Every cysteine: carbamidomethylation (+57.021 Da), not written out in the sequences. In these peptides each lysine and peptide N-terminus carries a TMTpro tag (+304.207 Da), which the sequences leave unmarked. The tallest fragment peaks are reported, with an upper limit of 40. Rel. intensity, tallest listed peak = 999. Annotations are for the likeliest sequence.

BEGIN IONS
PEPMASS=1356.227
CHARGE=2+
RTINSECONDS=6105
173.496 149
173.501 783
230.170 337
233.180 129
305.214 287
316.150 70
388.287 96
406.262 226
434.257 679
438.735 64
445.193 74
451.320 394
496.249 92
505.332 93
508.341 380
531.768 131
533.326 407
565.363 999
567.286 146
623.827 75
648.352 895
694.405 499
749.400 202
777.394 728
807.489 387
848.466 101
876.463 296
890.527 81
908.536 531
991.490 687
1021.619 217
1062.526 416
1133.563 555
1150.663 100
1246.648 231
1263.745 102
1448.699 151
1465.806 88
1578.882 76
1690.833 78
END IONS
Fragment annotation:
mz,ion
451.320,y1
508.341,y2
565.363,y3
694.405,y4
807.489,y5
908.536,y6
1021.619,y7
1150.663,y8
1263.745,y9
1465.806,y11
1578.882,y12
434.257,b1
533.326,b2
648.352,b3
777.394,b4
876.463,b5
991.490,b6
1062.526,b7
1133.563,b8
1246.648,b9
1448.699,b11
1690.833,b13
890.527,y6-H2O
406.262,a1
505.332,a2
749.400,a4
848.466,a5
316.150,internal LSD
445.193,internal SDLE
305.214,intact tag
Peptide: EVDEVDAALSDLEITLEGGK
How sure: 99%
Other possibilities: none close
Modified residues: only the fixed ones | Molecular formula: C105[13C]14H197N23[15N]4O43 | Calculated mass: 2710.4410 Da | Bonds covered: 18 of 19 | Protein: FERM domain containing kindlin 2 (Fermt2, A0A8I6G699) | Observed mass: 2710.439 Da

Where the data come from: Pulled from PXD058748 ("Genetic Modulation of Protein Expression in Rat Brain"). organism=Rattus norvegicus. Sample conditions: material: whole brain. Digestion was done with trypsin. Fragmentation: HCD; instrument: Orbitrap Fusion.